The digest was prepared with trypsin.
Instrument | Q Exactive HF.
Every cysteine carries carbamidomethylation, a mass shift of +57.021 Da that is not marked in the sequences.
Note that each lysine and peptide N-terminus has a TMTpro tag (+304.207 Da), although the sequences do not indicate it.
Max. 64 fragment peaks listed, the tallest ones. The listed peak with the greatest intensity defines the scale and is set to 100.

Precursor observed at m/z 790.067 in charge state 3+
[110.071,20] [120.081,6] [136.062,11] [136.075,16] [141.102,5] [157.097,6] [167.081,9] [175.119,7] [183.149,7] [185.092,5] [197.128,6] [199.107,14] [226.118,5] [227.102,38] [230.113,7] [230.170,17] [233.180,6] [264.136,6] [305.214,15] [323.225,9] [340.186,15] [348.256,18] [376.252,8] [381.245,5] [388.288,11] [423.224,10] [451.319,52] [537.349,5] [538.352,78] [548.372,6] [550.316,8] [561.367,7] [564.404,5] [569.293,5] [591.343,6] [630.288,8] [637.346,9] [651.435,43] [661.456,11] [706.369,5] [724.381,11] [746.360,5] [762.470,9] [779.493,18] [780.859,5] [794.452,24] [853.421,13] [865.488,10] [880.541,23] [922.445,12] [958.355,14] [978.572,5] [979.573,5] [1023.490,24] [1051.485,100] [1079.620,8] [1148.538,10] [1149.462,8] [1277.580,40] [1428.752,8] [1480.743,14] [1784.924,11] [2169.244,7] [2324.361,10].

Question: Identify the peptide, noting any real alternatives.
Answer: ASSSSES[+79.9663]EPELTQLSK
Match probability: 99%
Not ruled out: none in contention

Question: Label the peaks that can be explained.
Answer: 451.319 -> y1 +K, 538.352 -> y2 +S, 651.435 -> y3 +L, 779.493 -> y4 +Q, 880.541 -> y5 +T, 376.252 -> b1 +A, 550.316 -> b3 +SS, 637.346 -> b4 +S, 724.381 -> b5 +S, 853.421 -> b6 +E, 1149.462 -> b8 +S[+79.9663]E, 762.470 -> y4-NH3, 381.245 -> y4-H2O 2+, 706.369 -> b5-H2O, 922.445 -> b7-H3PO4, 1051.485 -> b8-H3PO4, 1148.538 -> b9-H3PO4, 1277.580 -> b10-H3PO4, 348.256 -> a1, 199.107 -> internal EP-CO, 227.102 -> internal EP, 230.113 -> internal TQ, 340.186 -> internal PEL, 569.293 -> internal PELTQ, 305.214 -> cleaved tag

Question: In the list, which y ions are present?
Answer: y1, y2, y3, y4 and y5.

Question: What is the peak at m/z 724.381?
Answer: m/z 724.381 corresponds to b5, i.e. the first 5 residues (ASSSS), charge 1+.